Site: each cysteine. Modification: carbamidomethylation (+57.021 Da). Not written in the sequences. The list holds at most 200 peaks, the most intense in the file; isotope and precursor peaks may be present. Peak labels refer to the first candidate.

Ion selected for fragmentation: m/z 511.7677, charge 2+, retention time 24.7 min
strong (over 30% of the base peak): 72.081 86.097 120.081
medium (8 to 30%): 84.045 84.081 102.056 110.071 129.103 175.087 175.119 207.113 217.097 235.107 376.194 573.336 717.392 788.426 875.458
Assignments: 175.119 y1 +R | 573.336 y5 | 717.392 y7 +SG | 788.426 y8 +A | 875.458 y9 +S | 235.107 b2 +FS | 217.097 b2-H2O | 207.113 a2 | 86.097 imm L/I | 120.081 imm F
Assignment: FSASGPTISR (0.99)
Precursor mass error: +1.6 ppm | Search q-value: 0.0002 | Protein: Metalloregulator ArsR/SmtB family transcription factor (NMQ05_16330, A0ACD4B5D8) | Position in protein: 38-47

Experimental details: Biological source: Microbacterium sp. Recorded for this sample: strain: HG3. The proteins were cleaved with trypsin. Measured on Q Exactive HF.